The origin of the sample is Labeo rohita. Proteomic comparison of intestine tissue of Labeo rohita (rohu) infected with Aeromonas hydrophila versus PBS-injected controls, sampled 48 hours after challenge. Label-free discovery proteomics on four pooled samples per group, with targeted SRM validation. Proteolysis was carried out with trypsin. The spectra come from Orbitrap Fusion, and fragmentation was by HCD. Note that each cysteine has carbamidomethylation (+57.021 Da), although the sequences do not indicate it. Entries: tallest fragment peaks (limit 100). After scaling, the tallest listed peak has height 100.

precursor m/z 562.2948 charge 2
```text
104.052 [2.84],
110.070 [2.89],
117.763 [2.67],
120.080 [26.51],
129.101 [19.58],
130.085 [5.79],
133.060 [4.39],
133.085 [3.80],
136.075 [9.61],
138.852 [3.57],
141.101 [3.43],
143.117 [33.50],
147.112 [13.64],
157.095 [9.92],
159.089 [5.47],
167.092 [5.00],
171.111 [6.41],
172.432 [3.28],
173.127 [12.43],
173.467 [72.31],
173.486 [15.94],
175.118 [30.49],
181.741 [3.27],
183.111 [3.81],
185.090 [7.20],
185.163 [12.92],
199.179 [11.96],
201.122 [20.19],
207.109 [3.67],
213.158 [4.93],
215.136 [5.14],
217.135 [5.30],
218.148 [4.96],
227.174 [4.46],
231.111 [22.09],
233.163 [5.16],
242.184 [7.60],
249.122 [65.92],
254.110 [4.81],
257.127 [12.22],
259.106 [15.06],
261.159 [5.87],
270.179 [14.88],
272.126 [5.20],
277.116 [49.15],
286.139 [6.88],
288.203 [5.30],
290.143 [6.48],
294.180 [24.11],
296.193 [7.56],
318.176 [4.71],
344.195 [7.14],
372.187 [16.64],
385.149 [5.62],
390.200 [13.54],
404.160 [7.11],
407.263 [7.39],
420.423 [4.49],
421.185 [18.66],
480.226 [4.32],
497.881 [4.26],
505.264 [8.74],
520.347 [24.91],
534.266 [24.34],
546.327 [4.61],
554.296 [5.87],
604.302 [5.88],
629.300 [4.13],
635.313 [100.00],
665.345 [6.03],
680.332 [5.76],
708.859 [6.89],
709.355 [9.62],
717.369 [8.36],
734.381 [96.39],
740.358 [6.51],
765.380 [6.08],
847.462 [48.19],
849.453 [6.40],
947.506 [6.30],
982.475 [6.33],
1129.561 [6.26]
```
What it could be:
  EFIVTLMDR (prob. 99%)
Modifications: none; Elemental formula: C50H82N12O15S; Mass error: +0.6 ppm; Intensity explained: 52%; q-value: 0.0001; Observed mass: 1122.575 Da
Annotated peaks: 104.052 [imm. M]; 120.080 [imm. F]; 173.127 [internal-VT-CO]; 175.118 [y1]; 183.111 [internal-VT-H2O]; 185.163 [internal-IV-CO]; 201.122 [internal-VT]; 213.158 [internal-IV]; 215.136 [internal-TL]; 233.163 [internal-FI-CO]; 249.122 [a2]; 259.106 [b2-H2O]; 261.159 [internal-FI]; 277.116 [b2]; 290.143 [y2]; 372.187 [b3-H2O]; 390.200 [b3]; 404.160 [y3-NH3]; 421.185 [y3]; 534.266 [y4]; 635.313 [y5]; 734.381 [y6]; 847.462 [y7]